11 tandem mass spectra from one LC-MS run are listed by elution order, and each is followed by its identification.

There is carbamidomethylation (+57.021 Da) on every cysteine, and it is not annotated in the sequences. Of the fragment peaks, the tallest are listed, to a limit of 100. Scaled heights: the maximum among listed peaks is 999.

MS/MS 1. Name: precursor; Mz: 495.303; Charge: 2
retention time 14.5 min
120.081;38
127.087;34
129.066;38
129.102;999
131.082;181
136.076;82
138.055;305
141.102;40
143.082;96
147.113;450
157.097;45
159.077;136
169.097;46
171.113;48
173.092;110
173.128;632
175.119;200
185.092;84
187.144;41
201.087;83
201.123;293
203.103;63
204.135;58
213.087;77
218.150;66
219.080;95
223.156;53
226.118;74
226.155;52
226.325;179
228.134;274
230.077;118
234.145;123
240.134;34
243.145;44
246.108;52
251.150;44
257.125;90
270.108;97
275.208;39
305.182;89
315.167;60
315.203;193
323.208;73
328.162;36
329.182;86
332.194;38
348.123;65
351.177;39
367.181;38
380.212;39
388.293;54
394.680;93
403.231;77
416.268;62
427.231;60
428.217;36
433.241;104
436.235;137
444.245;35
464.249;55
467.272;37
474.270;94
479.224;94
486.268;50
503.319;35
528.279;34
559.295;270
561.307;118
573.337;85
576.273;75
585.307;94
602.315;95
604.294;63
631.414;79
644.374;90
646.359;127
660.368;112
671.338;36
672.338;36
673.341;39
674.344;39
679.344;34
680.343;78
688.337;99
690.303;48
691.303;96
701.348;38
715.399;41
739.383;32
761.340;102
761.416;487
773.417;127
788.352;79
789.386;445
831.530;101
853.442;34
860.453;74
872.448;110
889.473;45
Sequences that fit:
- SASIKDIKK 0.90
Identified fragments: y1 = 147.113 | y2 = 275.208 | y3 = 388.293 | y4 = 503.319 | y5 = 631.414 | y7 = 831.530 | y7^2+ = 416.268 | b2 = 159.077 | b3 = 246.108 | b6 = 602.315 | b7 = 715.399 | y1-H2O = 129.102 | a2 = 131.082
Probable co-eluting peptide: VQTVQQASK [z=2] - b2 = 228.134 | y2 = 234.145 | y3 = 305.182 | b3 = 329.182 | y4 = 433.241 | y6 = 660.368 | y7 = 761.416 | y8 = 889.473

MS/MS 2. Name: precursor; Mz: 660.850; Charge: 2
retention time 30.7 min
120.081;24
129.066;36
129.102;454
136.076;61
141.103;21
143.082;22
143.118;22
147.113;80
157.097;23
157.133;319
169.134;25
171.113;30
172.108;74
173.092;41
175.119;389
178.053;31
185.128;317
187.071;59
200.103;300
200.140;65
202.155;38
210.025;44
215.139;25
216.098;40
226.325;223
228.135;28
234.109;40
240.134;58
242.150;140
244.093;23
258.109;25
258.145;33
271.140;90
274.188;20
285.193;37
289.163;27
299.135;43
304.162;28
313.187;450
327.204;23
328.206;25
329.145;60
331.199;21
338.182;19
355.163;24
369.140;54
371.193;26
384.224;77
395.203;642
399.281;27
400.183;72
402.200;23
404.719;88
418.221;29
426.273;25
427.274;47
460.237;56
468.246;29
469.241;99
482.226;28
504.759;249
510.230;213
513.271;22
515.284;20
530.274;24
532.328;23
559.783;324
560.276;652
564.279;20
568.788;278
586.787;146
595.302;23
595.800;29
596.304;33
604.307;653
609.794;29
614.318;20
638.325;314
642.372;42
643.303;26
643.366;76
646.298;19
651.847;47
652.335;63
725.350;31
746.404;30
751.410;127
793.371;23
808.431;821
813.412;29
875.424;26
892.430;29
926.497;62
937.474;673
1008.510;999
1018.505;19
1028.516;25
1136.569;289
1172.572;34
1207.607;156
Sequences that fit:
- IAQAEGLKDGYR 0.99
Identified fragments: y1 = 175.119 | y2 = 338.182 | y3 = 395.203 | y4 = 510.230 | y5 = 638.325 | y6 = 751.410 | y7 = 808.431 | y7^2+ = 404.719 | y8 = 937.474 | y8^2+ = 469.241 | y9 = 1008.510 | y9^2+ = 504.759 | y10 = 1136.569 | y10^2+ = 568.788 | y11 = 1207.607 | y11^2+ = 604.307 | b2 = 185.128 | b3 = 313.187 | b4 = 384.224 | b5 = 513.271 | b9 = 926.497 | y8-H2O^2+ = 460.237 | y10-H2O^2+ = 559.783 | y10-NH3^2+ = 560.276 | y11-H2O^2+ = 595.302 | a2 = 157.133 | a3 = 285.193 | prec-H2O^2+ = 651.847 | prec-NH3^2+ = 652.335 | int. GL-CO = 143.118 | int. GL = 171.113 | int. AQ-CO = 172.108 | int. EG = 187.071 | int. AQ = 200.103 | int. AEG = 258.109 | int. AQA = 271.140 | int. QAE = 329.145 | int. AEGL = 371.193 | int. AQAE = 400.183 | imm Y = 136.076 | y11-H2O^2+ isotope = 595.800 | y11-H2O^2+ 2nd isotope = 596.304

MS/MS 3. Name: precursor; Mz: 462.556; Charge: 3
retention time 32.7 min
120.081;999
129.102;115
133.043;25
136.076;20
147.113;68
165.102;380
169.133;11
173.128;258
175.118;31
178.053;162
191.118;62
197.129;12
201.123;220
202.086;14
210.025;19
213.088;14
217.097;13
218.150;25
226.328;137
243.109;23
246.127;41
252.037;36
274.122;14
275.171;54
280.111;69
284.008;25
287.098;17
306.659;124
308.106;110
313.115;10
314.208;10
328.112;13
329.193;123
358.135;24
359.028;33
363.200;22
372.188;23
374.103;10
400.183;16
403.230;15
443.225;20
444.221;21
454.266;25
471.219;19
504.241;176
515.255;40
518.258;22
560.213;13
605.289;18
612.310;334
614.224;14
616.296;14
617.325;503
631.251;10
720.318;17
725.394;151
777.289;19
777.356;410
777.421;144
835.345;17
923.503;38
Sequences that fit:
- KEPVPDDSDLDR 0.90
Identified fragments: y1 = 175.118 | y3 = 403.230 | y4 = 518.258 | y5 = 605.289 | y6 = 720.318 | y7 = 835.345 | b4 = 454.266
Probable co-eluting peptide: FCLDNGAK [z=2] - y1 = 147.113 | y2 = 218.150 | y3 = 275.171 | b2 = 308.106 | y5 = 504.241 | y6 = 617.325 | y7 = 777.356

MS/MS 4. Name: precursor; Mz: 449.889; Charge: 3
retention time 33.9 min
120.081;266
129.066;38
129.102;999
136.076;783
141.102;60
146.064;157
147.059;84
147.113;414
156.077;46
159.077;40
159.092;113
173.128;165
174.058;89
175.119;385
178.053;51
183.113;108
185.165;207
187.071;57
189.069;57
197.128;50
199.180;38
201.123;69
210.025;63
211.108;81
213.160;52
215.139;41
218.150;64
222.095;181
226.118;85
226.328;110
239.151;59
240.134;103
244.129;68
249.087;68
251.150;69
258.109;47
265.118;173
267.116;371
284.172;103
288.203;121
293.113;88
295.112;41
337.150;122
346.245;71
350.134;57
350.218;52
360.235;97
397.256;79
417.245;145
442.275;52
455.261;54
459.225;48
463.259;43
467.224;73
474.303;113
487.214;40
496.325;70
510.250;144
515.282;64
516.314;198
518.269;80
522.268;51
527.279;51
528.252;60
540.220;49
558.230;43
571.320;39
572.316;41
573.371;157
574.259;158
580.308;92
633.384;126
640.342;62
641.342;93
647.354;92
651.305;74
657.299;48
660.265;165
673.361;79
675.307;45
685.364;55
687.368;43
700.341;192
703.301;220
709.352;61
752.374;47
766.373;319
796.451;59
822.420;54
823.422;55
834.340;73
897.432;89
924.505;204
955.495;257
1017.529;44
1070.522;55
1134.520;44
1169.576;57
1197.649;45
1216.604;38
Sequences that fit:
- MYEGAYHVLHK 0.99
Identified fragments: y1 = 147.113 | y2 = 284.172 | y3 = 397.256 | y4 = 496.325 | y5 = 633.384 | y6 = 796.451 | y8 = 924.505 | y9^2+ = 527.279 | y10 = 1216.604 | b2 = 295.112 | y1-H2O = 129.102 | y9-H2O^2+ = 518.269 | a2 = 267.116 | int. EGA = 258.109 | int. YEG = 350.134 | int. HVL = 350.218 | imm Y = 136.076
Probable co-eluting peptide: VRSQVDHVIWPDGKR [z=4] - y1 = 175.119 | y3 = 360.235 | y5 = 572.316 | b6 = 685.364 | b7 = 822.420

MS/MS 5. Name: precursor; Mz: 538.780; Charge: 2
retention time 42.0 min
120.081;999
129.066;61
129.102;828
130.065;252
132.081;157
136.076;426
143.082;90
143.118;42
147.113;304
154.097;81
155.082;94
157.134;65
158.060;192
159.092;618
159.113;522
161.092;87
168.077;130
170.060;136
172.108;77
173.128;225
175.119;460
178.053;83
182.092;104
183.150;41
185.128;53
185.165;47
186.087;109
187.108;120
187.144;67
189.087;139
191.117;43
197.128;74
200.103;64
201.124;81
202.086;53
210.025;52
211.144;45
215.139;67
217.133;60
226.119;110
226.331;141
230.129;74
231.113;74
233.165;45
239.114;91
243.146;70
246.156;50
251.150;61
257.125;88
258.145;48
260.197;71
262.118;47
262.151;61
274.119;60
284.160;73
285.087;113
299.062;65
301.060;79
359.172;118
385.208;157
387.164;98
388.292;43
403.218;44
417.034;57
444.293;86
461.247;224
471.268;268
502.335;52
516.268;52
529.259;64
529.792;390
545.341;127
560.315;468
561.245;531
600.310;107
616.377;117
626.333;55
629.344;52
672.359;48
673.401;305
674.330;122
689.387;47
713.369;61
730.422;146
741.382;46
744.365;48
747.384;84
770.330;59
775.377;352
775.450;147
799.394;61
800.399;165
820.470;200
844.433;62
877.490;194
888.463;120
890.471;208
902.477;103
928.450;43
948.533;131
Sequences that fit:
- WDSWNKLK 0.90
Identified fragments: y1 = 147.113 | y2 = 260.197 | y3 = 388.292 | y4 = 502.335 | y6 = 775.450 | y7 = 890.471 | y1-H2O = 129.102 | a2 = 274.119 | imm W = 159.092
Probable co-eluting peptide: QGAFLVNTAR [z=2] - y1 = 175.119 | b2 = 186.087 | y2 = 246.156 | b3 = 257.125 | y4 = 461.247 | y5 = 560.315 | y6 = 673.401 | y7 = 820.470 | b9 = 902.477 | y9 = 948.533

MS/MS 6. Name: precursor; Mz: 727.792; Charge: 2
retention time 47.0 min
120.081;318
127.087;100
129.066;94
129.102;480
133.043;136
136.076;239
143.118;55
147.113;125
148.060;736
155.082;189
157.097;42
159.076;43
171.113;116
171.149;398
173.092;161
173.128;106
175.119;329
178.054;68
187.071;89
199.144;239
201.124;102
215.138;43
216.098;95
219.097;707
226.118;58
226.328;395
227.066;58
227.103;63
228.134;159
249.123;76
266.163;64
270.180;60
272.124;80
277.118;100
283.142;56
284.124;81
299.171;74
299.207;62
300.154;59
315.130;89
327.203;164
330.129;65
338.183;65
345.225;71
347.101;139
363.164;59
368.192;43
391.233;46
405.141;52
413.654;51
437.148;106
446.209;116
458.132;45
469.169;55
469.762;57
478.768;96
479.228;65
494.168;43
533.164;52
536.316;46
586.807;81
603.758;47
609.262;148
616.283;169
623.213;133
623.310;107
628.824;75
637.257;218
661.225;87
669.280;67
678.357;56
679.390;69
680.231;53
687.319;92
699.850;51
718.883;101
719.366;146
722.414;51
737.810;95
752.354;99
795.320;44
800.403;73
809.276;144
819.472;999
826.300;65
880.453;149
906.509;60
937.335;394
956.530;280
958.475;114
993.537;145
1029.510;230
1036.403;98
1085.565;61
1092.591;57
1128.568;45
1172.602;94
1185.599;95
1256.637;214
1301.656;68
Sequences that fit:
- FECGEGEQVAEAE 0.99
Identified fragments: y1 = 148.060 | y2 = 219.097 | b2 = 277.118 | b3 = 437.148 | b4 = 494.168 | b5 = 623.213 | b6 = 680.231 | b7 = 809.276 | b8 = 937.335 | b9 = 1036.403 | y3-H2O = 330.129 | a2 = 249.123 | int. AEA = 272.124 | int. QVA = 299.171 | int. VAE = 300.154 | int. GEQ = 315.130 | int. ECG = 347.101 | imm F = 120.081 | imm C(cam) = 133.043

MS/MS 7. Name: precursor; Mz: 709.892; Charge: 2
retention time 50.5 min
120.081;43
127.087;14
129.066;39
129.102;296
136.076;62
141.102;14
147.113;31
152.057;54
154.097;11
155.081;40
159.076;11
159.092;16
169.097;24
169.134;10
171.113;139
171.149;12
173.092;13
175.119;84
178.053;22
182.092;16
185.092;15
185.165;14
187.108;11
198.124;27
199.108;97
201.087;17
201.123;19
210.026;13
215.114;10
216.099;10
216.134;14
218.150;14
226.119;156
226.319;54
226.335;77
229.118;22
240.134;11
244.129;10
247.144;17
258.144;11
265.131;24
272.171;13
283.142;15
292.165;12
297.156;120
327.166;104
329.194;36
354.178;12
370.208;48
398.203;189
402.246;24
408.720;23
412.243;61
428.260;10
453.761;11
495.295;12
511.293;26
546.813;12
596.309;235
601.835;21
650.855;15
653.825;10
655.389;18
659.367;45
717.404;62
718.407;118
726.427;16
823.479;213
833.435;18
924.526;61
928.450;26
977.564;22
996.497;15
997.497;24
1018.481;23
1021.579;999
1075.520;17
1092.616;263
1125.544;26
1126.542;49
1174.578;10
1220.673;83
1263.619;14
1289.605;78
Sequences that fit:
- TPQAPTPANLVGPR 0.99
Identified fragments: y1 = 175.119 | y2 = 272.171 | y3 = 329.194 | y4 = 428.260 | y6 = 655.389 | y7 = 726.427 | y8 = 823.479 | y8^2+ = 412.243 | y9 = 924.526 | y10 = 1021.579 | y10^2+ = 511.293 | y11 = 1092.616 | y11^2+ = 546.813 | y12 = 1220.673 | y13^2+ = 659.367 | b2 = 199.108 | b3 = 327.166 | b4 = 398.203 | b6 = 596.309 | y9-H2O^2+ = 453.761 | y12-H2O^2+ = 601.835 | y13-NH3^2+ = 650.855 | a2 = 171.113 | a4 = 370.208 | int. GP-CO = 127.087 | int. AP-CO = 141.102 | int. GP = 155.081 | int. AP = 169.097 | int. PQ-CO = 198.124 | int. PQ = 226.119 | int. PAN = 283.142 | int. PQA = 297.156 | int. PANLV = 495.295

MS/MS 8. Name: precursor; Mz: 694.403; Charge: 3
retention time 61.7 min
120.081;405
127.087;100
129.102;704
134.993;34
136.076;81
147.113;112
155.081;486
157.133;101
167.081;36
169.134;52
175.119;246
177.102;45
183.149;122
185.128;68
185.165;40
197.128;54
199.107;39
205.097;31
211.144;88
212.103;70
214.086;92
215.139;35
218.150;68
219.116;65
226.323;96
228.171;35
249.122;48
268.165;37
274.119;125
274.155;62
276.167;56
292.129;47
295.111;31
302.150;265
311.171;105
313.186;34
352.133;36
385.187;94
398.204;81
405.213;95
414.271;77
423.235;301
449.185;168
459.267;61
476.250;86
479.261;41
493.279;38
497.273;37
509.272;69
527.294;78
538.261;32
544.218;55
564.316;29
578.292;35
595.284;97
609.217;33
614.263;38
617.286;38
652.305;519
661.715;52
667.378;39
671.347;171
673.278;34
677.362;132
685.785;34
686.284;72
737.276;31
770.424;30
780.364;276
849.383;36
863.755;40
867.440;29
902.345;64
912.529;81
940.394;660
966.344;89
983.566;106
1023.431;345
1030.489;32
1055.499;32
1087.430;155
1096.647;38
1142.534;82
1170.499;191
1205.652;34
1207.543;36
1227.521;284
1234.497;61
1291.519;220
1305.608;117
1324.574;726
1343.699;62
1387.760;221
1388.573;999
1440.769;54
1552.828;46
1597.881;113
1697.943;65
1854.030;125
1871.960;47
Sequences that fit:
- VKGVVSFPIRVEPGMAPVAK 0.90
Identified fragments: y1 = 147.113 | y2 = 218.150 | y4 = 414.271 | y8 = 770.424 | y16 = 1697.943 | y18 = 1854.030 | b2 = 228.171 | y1-H2O = 129.102 | b2-NH3 = 211.144 | b3-NH3 = 268.165 | imm F = 120.081

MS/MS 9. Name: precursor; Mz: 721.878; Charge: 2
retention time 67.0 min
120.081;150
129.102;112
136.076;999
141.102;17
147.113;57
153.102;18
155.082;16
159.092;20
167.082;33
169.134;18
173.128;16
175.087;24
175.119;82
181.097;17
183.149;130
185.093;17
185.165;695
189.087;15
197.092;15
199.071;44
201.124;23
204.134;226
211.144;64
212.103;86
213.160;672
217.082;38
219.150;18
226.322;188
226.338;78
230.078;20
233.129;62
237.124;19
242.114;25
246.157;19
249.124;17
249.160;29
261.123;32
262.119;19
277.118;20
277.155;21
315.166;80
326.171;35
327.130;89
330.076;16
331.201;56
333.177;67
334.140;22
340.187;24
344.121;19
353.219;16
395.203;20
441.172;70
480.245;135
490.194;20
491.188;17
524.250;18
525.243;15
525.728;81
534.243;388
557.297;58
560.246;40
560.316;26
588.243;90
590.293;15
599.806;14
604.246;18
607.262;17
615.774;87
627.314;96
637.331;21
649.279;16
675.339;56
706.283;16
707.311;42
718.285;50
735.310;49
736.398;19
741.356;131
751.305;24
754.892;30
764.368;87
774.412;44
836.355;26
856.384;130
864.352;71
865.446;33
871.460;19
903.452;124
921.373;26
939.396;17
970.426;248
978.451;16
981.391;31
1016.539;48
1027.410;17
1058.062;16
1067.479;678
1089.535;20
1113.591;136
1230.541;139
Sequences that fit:
- ESLPIEVDQLSGR 0.90
Identified fragments: y1 = 175.119 | y5 = 560.316 | y6 = 675.339 | y7 = 774.412 | y8 = 903.452 | y9 = 1016.539 | y10 = 1113.591 | y10^2+ = 557.297 | b2 = 217.082 | b2-H2O = 199.071 | a2 = 189.087
Probable co-eluting peptide: VLYPNDNFFEGK [z=2] - y1 = 147.113 | y2 = 204.134 | b2 = 213.160 | y3 = 333.177 | y4 = 480.245 | y5 = 627.314 | y6 = 741.356 | y7 = 856.384 | y8 = 970.426 | y9 = 1067.479 | y10 = 1230.541

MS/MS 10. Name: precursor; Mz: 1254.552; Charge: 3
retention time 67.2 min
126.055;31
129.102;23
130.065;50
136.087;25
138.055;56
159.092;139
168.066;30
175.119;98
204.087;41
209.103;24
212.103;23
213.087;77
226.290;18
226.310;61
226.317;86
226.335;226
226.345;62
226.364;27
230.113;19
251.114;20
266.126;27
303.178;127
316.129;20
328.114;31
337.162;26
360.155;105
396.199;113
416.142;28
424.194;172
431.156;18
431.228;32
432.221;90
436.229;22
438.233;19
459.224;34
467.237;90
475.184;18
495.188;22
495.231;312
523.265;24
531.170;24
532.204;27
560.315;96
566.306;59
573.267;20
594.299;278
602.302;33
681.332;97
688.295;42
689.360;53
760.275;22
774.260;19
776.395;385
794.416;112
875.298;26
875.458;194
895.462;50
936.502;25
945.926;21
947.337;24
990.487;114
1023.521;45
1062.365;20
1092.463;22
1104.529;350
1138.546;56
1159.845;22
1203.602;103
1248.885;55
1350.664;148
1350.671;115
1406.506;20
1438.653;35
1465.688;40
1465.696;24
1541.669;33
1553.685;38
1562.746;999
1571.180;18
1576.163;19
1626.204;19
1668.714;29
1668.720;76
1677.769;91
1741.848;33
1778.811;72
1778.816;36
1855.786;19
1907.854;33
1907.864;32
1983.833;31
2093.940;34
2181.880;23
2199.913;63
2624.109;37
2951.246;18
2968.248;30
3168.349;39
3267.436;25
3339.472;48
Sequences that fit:
- ASAGHAVSITQDDGGADDWETDPDFVNDVSEKEQR 0.99
Identified fragments: y1 = 175.119 | y2 = 303.178 | y3 = 432.221 | y4 = 560.315 | y5 = 689.360 | y6 = 776.395 | y7 = 875.458 | y7^2+ = 438.233 | y8 = 990.487 | y9 = 1104.529 | y10 = 1203.602 | y10^2+ = 602.302 | y11 = 1350.664 | y12 = 1465.688 | y13 = 1562.746 | y14 = 1677.769 | y15 = 1778.816 | y16 = 1907.864 | y17 = 2093.940 | y23 = 2624.109 | y26 = 2968.248 | y28 = 3168.349 | y29 = 3267.436 | b3 = 230.113 | b5 = 424.194 | b6 = 495.231 | b7 = 594.299 | b8 = 681.332 | b9 = 794.416 | b10 = 895.462 | b11 = 1023.521 | b12 = 1138.546 | b16 = 1438.653 | b17 = 1553.685 | b18 = 1668.714 | b20 = 1983.833 | b22 = 2199.913 | y16-NH3^2+ = 945.926 | y28-NH3^2+ = 1576.163 | b3-H2O = 212.103 | b22-H2O = 2181.880 | a5 = 396.199 | a6 = 467.237 | a7 = 566.306 | prec-NH3^3+ = 1248.885 | int. HA = 209.103 | int. DP = 213.087 | int. AGH = 266.126 | int. WE = 316.129 | int. DPD = 328.114 | int. AGHA = 337.162 | int. PDF = 360.155 | int. QDDG = 416.142 | int. DWE = 431.156 | int. PDFV = 459.224 | int. DPDF = 475.184 | int. DWET = 532.204 | int. PDFVN = 573.267 | int. PDFVND = 688.295 | imm W = 159.092

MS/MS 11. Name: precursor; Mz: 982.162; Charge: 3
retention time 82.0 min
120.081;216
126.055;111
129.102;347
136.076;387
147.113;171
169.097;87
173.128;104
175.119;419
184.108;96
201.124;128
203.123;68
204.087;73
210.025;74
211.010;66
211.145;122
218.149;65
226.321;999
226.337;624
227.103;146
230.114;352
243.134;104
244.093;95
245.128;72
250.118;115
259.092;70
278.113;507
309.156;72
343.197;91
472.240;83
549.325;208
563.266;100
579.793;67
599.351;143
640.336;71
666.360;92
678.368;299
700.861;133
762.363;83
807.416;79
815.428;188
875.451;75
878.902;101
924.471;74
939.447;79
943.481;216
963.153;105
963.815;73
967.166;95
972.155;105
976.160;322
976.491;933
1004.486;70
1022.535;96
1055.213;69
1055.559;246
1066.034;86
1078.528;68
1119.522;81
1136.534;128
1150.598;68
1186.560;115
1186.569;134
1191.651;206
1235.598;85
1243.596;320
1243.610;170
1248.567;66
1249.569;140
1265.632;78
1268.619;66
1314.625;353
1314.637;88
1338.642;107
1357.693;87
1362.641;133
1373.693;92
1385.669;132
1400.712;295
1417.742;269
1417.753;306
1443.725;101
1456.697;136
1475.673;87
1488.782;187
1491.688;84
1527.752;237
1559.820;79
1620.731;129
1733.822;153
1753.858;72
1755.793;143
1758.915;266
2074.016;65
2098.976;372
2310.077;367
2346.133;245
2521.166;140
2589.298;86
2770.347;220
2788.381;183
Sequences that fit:
- RLSLESEGANEGAAAAPELSALEEAFRR 0.99
Identified fragments: y1 = 175.119 | y4 = 549.325 | y5 = 678.368 | y6 = 807.416 | y10 = 1191.651 | y12 = 1417.742 | y13 = 1488.782 | y14 = 1559.820 | y17 = 1758.915 | y23 = 2346.133 | y27 = 2788.381 | b5 = 599.351 | b7 = 815.428 | b9 = 943.481 | b9^2+ = 472.240 | b11 = 1186.569 | b12 = 1243.596 | b13 = 1314.625 | b14 = 1385.669 | b15 = 1456.697 | b16 = 1527.752 | b18 = 1753.858 | b27 = 2770.347 | y12-NH3 = 1400.712 | y12-NH3^2+ = 700.861 | b21-NH3^2+ = 1004.486 | prec-H2O^3+ = 976.160 | prec-NH3^3+ = 976.491 | imm F = 120.081

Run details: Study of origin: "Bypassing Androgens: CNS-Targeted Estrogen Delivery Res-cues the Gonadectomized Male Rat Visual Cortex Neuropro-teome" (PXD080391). Sample organism: Rattus norvegicus. Proteins were subjected to digestion with trypsin. Run on Orbitrap Exploris 480.